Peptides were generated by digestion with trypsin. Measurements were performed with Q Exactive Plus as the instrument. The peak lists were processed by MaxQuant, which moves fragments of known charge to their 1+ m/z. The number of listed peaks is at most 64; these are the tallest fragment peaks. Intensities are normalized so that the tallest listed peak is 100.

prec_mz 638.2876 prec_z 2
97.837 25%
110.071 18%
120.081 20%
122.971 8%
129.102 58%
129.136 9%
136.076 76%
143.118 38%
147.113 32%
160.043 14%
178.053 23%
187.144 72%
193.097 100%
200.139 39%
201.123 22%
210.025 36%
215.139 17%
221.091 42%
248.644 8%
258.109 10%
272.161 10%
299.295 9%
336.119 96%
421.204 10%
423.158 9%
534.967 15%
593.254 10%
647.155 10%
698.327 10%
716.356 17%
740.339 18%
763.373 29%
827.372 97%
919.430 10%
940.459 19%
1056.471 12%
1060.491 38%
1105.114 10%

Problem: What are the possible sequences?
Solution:
#1 GYDLSANNM[+15.9949]FK, probability 99%

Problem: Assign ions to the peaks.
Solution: 120.08 Imm-F | 129.10 y1-H2O | 136.08 Imm-Y | 147.11 y1 | 193.10 a2 | 201.12 int. LS | 221.09 b2 | 272.16 int. LSA | 336.12 b3 | 740.34 y6 | 763.37 y7-CH4SO | 827.37 y7 | 940.46 y8

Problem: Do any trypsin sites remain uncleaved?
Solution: Count: 0.